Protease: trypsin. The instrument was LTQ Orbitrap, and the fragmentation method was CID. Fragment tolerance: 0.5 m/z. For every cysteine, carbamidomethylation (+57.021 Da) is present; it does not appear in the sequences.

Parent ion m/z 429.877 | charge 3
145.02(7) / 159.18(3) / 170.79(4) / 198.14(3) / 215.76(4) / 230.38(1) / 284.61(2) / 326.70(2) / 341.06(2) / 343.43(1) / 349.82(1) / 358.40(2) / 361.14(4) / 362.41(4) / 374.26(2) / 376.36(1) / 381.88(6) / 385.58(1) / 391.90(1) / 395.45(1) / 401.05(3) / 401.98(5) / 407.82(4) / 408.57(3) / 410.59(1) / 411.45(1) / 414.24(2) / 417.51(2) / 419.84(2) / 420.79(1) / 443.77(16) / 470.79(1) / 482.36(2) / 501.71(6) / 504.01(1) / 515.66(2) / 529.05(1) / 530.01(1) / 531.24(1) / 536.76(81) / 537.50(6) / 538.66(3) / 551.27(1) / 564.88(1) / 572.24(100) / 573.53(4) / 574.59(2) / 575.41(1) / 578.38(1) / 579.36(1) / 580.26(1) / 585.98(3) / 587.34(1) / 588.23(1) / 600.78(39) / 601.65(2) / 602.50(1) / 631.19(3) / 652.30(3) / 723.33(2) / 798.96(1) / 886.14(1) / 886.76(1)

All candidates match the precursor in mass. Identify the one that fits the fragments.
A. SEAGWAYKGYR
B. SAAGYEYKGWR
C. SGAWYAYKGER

The peptide is SGAWYAYKGER (C). The number of matched b and y ions is 7 for A, 9 for B and 15 for C.

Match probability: 0.99
Peak identities:
572.24  y9^2
536.76  y8^2
600.78  y10^2
443.77  y7^2
145.02  b2
361.14  y3
198.14  b3-H2O
652.30  y5
159.18  imm. W
723.33  y6